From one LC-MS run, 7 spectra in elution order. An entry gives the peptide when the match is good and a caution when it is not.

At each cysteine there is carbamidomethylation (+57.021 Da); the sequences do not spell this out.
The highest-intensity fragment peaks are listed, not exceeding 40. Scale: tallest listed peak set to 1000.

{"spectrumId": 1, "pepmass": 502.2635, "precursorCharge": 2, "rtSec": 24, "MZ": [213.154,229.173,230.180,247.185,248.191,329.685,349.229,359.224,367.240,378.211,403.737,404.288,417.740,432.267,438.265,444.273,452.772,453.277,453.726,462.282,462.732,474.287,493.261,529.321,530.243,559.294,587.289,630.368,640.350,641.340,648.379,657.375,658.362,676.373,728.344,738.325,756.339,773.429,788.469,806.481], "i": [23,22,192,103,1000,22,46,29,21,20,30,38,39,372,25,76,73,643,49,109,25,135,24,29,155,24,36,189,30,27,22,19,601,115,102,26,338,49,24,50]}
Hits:
1. VSR(+6)T(ph)PEPK(+4): very strong
Fragment assignments: 248.191 is y2; 474.287 is y4; 349.229 is b3; 530.243 is b4; 756.339 is b6; 230.180 is y2-H2O; 359.224 is y3-H2O; 806.481 is y7-H3PO4; 432.267 is b4-H3PO4; 529.321 is b5-H3PO4; 658.362 is b6-H3PO4; 738.325 is b6-H2O; 329.685 is b6-H3PO4++; 378.211 is b7-H3PO4++; 728.344 is a6; 453.277 is precursor-H3PO4++; 493.261 is precursor-H2O++

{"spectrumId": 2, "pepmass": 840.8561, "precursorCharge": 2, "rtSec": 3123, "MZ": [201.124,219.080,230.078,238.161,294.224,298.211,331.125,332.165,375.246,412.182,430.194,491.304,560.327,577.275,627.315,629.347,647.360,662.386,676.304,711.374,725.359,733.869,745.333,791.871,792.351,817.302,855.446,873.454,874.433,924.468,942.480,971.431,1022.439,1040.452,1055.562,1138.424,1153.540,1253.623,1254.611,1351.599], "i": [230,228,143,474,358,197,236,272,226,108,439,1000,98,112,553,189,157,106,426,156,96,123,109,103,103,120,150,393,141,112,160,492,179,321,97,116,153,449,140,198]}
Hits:
1. VTNDIS(ph)PESS(ph)PGVGR(+6): strong
Fragment assignments: 238.161 is y2; 491.304 is y5; 745.333 is y7; 971.431 is y9; 1138.424 is y10; 201.124 is b2; 430.194 is b4; 560.327 is y6-H3PO4; 647.360 is y7-H3PO4; 873.454 is y9-H3PO4; 1040.452 is y10-H3PO4; 1153.540 is y11-H3PO4; 577.275 is y11-H3PO4++; 412.182 is b4-H2O; 791.871 is precursor-H3PO4++; 230.078 is ND internal; 331.125 is TND internal

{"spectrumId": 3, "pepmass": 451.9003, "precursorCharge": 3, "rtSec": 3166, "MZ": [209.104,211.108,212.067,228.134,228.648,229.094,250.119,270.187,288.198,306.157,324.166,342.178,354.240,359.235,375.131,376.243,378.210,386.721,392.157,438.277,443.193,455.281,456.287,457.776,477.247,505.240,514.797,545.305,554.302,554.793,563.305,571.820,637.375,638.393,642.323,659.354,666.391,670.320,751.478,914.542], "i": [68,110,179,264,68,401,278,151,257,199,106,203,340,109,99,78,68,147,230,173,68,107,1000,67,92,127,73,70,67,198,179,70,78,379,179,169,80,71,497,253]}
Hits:
1. INNYLT(ph)VPAHK(+4): very strong
Fragment assignments: 288.198 is y2; 359.235 is y3; 456.287 is y4; 228.648 is y4++; 228.134 is b2; 342.178 is b3; 505.240 is b4; 270.187 is y2-H2O; 438.277 is y4-H2O; 638.393 is y6-H3PO4; 751.478 is y7-H3PO4; 376.243 is y7-H3PO4++; 914.542 is y8-H3PO4; 457.776 is y8-H3PO4++; 514.797 is y9-H3PO4++; 571.820 is y10-H3PO4++; 211.108 is b2-NH3; 324.166 is b3-H2O; 477.247 is a4; 209.104 is AH internal; 229.094 is NN internal; 306.157 is PAH internal; 392.157 is NNY internal

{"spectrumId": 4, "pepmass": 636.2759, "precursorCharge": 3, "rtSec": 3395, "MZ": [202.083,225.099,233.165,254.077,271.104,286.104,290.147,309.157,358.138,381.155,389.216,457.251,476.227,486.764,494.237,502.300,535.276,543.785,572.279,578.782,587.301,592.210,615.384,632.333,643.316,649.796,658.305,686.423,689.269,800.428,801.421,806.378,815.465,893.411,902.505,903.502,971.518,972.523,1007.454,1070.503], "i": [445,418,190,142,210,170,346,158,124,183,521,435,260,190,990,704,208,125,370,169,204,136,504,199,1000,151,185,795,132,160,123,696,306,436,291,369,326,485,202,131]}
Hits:
1. SHS(ph)SLPPNNSYADFER(+6): weak
2. SHSS(ph)LPPNNSYADFER(+6): very weak
The doubt is over which residue is modified.
Fragment assignments (best match): 457.251 is y3; 572.279 is y4; 643.316 is y5; 806.378 is y6; 893.411 is y7; 1007.454 is y8; 658.305 is y11++; 225.099 is b2; 592.210 is b5; 689.269 is b6; 649.796 is y11-NH3++; 381.155 is b4-H3PO4; 494.237 is b5-H3PO4; 202.083 is NS internal; 309.157 is PPN internal

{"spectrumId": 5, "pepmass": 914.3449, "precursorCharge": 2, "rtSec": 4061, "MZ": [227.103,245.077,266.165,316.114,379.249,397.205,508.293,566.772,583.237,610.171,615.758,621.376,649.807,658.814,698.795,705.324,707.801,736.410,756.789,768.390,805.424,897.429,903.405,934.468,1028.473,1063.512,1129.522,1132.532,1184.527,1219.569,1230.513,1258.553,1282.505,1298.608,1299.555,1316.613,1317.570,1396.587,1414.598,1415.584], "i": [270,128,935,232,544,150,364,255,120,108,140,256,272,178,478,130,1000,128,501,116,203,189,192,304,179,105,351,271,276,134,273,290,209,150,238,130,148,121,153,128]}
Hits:
1. ADEPSS(ph)EES(ph)DLEIDK(+4): strong
2. ADEPS(ph)SEES(ph)DLEIDK(+4): very weak
The doubt is over which residue is modified.
Fragment assignments (best match): 266.165 is y2; 379.249 is y3; 508.293 is y4; 621.376 is y5; 736.410 is y6; 903.405 is y7; 756.789 is y12++; 316.114 is b3; 805.424 is y7-H3PO4; 934.468 is y8-H3PO4; 1063.512 is y9-H3PO4; 1230.513 is y10-H3PO4; 615.758 is y10-H3PO4++; 1414.598 is y12-H3PO4; 707.801 is y12-H3PO4++; 227.103 is EP internal; 245.077 is DE internal

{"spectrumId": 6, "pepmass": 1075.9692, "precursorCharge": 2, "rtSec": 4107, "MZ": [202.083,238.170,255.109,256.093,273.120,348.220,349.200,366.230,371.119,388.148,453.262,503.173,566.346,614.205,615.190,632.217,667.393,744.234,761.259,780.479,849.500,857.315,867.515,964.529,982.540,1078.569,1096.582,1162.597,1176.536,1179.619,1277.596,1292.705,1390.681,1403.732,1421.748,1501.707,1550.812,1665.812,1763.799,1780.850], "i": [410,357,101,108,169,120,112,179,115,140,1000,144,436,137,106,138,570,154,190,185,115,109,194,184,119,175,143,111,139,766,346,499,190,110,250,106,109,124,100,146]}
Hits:
1. NSADDEELT(ph)NDSLTLSQSK(+4): weak
2. NSADDEELTNDS(ph)LTLSQSK(+4): weak
The doubt is over which residue is modified.
Fragment assignments (best match): 238.170 is y2; 366.230 is y3; 453.262 is y4; 566.346 is y5; 667.393 is y6; 780.479 is y7; 867.515 is y8; 982.540 is y9; 1096.582 is y10; 1277.596 is y11; 1390.681 is y12; 1763.799 is y15; 202.083 is b2; 273.120 is b3; 388.148 is b4; 503.173 is b5; 632.217 is b6; 761.259 is b7; 348.220 is y3-H2O; 349.200 is y3-NH3; 849.500 is y8-H2O; 964.529 is y9-H2O; 1078.569 is y10-H2O; 1179.619 is y11-H3PO4; 1292.705 is y12-H3PO4; 1421.748 is y13-H3PO4; 1501.707 is y13-H2O; 1665.812 is y15-H3PO4; 1780.850 is y16-H3PO4; 255.109 is b3-H2O; 256.093 is b3-NH3; 371.119 is b4-NH3; 614.205 is b6-H2O; 615.190 is b6-NH3; 744.234 is b7-NH3; 857.315 is b8-NH3

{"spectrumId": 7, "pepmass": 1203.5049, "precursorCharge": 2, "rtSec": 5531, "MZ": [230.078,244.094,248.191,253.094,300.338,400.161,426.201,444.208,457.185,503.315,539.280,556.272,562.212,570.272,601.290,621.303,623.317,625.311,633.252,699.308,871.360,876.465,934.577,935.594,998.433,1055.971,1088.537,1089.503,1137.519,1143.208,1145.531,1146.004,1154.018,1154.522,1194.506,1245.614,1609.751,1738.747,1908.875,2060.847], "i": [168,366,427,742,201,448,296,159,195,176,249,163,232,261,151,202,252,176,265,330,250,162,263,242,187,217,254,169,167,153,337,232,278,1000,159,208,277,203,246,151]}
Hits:
1. DHFGLEGDEESTMLEDSVS(ph)PK(+4): strong
2. DHFGLEGDEESTMLEDS(ph)VSPK(+4): very weak
The doubt is over which residue is modified.
Fragment assignments (best match): 248.191 is y2; 601.290 is y5; 1146.004 is y20++; 253.094 is b2; 400.161 is b3; 457.185 is b4; 570.272 is b5; 699.308 is b6; 871.360 is b8; 503.315 is y5-H3PO4; 1738.747 is y16-H3PO4; 1908.875 is y18-H3PO4; 2060.847 is b19-H3PO4; 1154.522 is precursor-H3PO4++; 1194.506 is precursor-H2O++

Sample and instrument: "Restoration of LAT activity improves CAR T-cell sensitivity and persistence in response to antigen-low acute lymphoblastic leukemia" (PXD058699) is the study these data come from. This sample is of Homo sapiens origin. Recorded for this sample: strain: Jurkat (CD22BBz CAR clone) co-incubated with NALM6; material: cells; time: 15 min co-incubation; extract: phosphopeptides (TiO2 and Fe-NTA enrichment); fraction: high pH fraction 6. Proteolytic enzyme: trypsin. The mass spectrometer used was Q Exactive HF-X, with HCD as the fragmentation method.